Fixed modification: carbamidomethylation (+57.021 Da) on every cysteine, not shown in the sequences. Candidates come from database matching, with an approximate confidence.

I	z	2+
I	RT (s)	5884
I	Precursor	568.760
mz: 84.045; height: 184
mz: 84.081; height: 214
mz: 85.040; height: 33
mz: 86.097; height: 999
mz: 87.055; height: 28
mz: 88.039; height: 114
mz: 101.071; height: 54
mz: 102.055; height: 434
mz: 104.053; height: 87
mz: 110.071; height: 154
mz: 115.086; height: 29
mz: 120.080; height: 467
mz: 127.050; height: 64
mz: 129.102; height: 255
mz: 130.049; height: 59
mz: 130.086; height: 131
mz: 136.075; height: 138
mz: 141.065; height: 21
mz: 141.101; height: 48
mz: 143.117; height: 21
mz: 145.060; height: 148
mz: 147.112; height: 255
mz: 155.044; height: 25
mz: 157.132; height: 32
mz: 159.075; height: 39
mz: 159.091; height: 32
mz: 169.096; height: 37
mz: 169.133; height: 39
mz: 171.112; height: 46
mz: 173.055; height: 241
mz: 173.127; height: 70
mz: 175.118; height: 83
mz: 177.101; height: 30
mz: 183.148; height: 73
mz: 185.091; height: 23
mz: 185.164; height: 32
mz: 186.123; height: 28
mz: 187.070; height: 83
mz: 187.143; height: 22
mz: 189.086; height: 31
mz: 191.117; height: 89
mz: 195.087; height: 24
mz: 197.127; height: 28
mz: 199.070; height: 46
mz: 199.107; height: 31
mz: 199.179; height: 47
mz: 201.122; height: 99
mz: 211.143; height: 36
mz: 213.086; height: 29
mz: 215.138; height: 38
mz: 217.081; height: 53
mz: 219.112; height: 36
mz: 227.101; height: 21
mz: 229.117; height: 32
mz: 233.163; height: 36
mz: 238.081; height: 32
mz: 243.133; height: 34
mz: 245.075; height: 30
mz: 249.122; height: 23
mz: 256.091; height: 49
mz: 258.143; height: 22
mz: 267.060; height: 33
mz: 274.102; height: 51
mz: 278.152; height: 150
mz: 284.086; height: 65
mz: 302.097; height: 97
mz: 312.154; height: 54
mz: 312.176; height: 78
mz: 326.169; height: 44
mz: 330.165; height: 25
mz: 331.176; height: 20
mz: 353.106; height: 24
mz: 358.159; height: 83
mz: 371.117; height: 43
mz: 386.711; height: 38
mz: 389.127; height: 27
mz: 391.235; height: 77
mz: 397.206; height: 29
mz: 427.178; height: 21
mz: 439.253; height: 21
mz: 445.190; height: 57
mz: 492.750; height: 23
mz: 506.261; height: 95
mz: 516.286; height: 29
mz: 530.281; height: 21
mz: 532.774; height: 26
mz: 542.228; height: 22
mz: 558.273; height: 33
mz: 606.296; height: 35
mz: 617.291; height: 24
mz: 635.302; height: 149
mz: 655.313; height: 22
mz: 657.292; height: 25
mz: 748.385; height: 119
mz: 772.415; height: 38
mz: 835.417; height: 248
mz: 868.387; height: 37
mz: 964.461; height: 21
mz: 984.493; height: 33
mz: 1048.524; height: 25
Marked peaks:
147.112  y(1)
278.152  y(2)
391.235  y(3)
506.261  y(4)
635.302  y(5)
748.385  y(6)
835.417  y(7)
964.461  y(8)
173.055  b(2)
302.097  b(3)
389.127  b(4)
129.102  y(1)-H2O
130.086  y(1)-NH3
617.291  y(5)-H2O
155.044  b(2)-H2O
284.086  b(3)-H2O
371.117  b(4)-H2O
88.039  a(1)
145.060  a(2)
274.102  a(3)
159.075  int(GE-CO)
173.127  int(SL-CO)
187.070  int(GE)
189.086  int(ES-CO)
199.070  int(ES-H2O)
201.122  int(SL)
215.138  int(LE-CO)
217.081  int(ES)
229.117  int(DL)
243.133  int(LE)
245.075  int(ED)
312.154  int(ESL-H2O)
330.165  int(ESL)
358.159  int(LED)
445.190  int(SLED)
84.045  immonium E-H2O
84.081  immonium K-NH3
86.097  immonium L/I
102.055  immonium E
104.053  immonium M
Candidates, best first: {"DGESLEDLMK": "99%"}
Molecular formula: C46H77N11O20S | Monoisotopic mass: 1135.5067 Da | Share of listed intensity explained: 64% | Cleavages seen: 8 of 9 | Species: Sparus aurata | Observed mass: 1135.505 Da

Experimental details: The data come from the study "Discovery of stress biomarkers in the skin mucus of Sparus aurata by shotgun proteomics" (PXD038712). Sample from Sparus aurata. Recorded for this sample: material: skin mucus; treatment: hypoxia. Enzyme used for proteolysis: trypsin. Instrument = Q Exactive.